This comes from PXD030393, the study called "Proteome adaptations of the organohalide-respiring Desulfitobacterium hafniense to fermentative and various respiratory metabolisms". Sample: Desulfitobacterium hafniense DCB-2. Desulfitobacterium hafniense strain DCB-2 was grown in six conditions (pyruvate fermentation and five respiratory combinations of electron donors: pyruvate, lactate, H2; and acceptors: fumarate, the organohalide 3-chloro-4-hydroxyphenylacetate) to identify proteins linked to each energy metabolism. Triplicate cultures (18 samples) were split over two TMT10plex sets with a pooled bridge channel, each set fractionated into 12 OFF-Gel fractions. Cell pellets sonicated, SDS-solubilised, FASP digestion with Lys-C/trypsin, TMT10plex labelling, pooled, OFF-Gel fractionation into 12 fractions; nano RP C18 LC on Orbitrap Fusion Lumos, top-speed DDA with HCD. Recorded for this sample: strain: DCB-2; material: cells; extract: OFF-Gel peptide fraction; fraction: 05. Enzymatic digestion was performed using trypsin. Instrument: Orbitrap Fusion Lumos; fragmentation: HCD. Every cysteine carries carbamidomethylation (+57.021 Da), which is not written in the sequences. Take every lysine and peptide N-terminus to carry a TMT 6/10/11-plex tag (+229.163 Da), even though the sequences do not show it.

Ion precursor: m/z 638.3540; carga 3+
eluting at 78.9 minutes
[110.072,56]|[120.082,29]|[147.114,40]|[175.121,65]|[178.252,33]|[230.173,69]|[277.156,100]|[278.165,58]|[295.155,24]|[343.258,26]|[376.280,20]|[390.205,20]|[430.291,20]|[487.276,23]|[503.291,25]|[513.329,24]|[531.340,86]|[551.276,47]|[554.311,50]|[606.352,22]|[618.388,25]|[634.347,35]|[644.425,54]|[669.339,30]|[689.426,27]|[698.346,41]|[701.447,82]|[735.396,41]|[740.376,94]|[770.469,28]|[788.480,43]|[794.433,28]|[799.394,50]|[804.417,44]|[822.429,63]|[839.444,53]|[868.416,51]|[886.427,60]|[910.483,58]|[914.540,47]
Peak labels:
- 110.072: H immonium
- 175.121: y1
- 230.173: intact tag
- 295.155: y2-NH3
- 343.258: b1
- 430.291: b2
- 513.329: b3-H2O
- 531.340: b3
- 554.311: y4
- 644.425: b4
- 669.339: y5
- 701.447: b5
- 740.376: y6
- 770.469: b6-H2O
- 788.480: b6
- 839.444: y7
- 910.483: y8
Ranking:
1. ISTIGSSQAVADELHR (confidence 0.99)
Monoisotopic mass: 1912.0217 Da; Cleavages seen: 12 of 15; Protein: Methyl-accepting chemotaxis sensory transducer (Dhaf_1122, B8FZV8); Protein positions: 8-23; Species: Desulfitobacterium hafniense; Measured neutral mass: 1912.040 Da; Specificity: one end was not made by the enzyme